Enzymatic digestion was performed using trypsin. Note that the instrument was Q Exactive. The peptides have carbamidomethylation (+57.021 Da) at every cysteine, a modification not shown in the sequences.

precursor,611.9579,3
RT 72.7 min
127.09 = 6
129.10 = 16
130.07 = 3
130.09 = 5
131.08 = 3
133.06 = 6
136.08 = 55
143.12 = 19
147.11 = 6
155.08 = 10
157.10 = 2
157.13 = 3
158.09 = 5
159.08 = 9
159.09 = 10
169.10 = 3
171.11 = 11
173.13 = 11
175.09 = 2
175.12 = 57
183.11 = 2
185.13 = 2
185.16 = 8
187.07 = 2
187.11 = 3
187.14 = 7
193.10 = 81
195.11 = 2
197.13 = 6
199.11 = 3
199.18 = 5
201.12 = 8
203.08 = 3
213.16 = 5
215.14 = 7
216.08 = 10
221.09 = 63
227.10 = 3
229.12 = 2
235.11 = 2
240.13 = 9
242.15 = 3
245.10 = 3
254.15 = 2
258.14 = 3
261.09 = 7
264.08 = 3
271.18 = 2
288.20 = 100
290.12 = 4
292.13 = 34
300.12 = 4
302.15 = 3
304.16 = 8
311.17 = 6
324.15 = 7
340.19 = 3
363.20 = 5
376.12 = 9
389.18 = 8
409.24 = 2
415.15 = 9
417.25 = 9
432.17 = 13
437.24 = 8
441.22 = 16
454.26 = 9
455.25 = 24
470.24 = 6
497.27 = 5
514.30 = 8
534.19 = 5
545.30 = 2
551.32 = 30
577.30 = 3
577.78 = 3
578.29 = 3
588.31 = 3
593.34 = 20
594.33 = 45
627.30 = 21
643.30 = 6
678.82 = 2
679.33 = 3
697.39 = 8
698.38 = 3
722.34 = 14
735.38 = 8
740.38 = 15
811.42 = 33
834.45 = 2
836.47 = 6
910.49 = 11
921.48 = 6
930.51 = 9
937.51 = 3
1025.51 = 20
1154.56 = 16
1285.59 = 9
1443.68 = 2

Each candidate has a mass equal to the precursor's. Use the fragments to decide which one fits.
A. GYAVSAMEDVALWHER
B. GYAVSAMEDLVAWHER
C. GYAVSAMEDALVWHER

Best fit: A

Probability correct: 0.99
Ions assigned: {"SA-CO internal": 131.08, "imm. Y": 136.08, "AV-CO internal": 143.12, "AL-CO internal": 157.13, "y1-NH3": 158.09, "SA internal": 159.08, "imm. W": 159.09, "VS-H2O internal": 169.10, "AV internal": 171.11, "AM-CO internal": 175.09, "y1": 175.12, "AL internal": 185.13, "VS internal": 187.11, "a2": 193.10, "AM internal": 203.08, "b2": 221.09, "YA internal": 235.11, "AVS-H2O internal": 240.13, "AVS internal": 258.14, "ME internal": 261.09, "SAM internal": 290.12, "b3": 292.13, "y2": 304.16, "MED internal": 376.12, "VSAM internal": 389.18, "y3": 441.22, "y9^2+": 577.78, "y4": 627.30, "y10^2+": 643.30, "y11^2+": 678.82, "y11^2+ isotope": 679.33, "y12^2+": 722.34, "y5": 740.38, "y6": 811.42, "y7": 910.49, "y8": 1025.51, "y9": 1154.56, "y10": 1285.59, "y12": 1443.68}